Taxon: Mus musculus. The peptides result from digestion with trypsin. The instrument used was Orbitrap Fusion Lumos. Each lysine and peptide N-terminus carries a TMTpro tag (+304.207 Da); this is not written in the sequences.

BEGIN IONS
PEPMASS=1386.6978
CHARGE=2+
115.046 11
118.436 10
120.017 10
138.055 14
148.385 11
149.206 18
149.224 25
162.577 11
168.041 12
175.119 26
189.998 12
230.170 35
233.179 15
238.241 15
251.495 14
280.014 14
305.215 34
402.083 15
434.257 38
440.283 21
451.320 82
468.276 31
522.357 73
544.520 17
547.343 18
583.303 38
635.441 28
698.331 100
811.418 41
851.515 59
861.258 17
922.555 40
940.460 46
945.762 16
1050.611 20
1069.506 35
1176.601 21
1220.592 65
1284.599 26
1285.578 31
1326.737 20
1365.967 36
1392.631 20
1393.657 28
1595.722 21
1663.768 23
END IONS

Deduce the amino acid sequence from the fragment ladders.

The precursor ion (m/z 1386.6978, charge 2+) has a neutral mass of 2771.381 Da.

The y series is read from the C-terminus and starts from water plus a proton (19.018):
y1 451.320: +432.302 = K(+304.21)
y2 522.357: +71.037 = A
y3 635.441: +113.084 = L/I
y5 851.515: +216.074 = perhaps C + L/I, or D + T, or E + S (order unknown)
y6 922.555: +71.040 = A
y7 1050.611: +128.056 = Q
Gap from the last y ion to MH+: 1721.78 = an unassigned stretch

b series (read from the N-terminus; start 1.007, a proton):
b1 468.276: +467.269 = Y with the terminal +304.21
b2 583.303: +115.027 = D
b3 698.331: +115.028 = D
b4 811.418: +113.087 = L/I
b5 940.460: +129.042 = E
b6 1069.506: +129.046 = E
b8 1284.599: +215.093 = perhaps N + T, or Q + S (order unknown)

The complement of y 1050.611 lies 438.19 from b 1284.599: an unassigned stretch

What the steps support is YDDLEE(215.093 Da)(438.19 Da)QA(216.074 Da)LAK; they leave the rest open. Any L could be I.

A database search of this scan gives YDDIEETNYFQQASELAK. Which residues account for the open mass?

TN weighs 215.091, for the gap of 215.093.
YFQ weighs 438.190, for the gap of 438.19.
SE weighs 216.075, for the gap of 216.074.
The peptide's calculated mass is 2771.379 Da.

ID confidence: 99%
Peak annotations:
m/z 305.22: whole tag
m/z 440.28: a1
m/z 451.32: y1
m/z 468.28: b1
m/z 522.36: y2
m/z 583.30: b2
m/z 635.44: y3
m/z 698.33: b3
m/z 811.42: b4
m/z 851.52: y5
m/z 922.56: y6
m/z 940.46: b5
m/z 1050.61: y7
m/z 1069.51: b6
m/z 1284.60: b8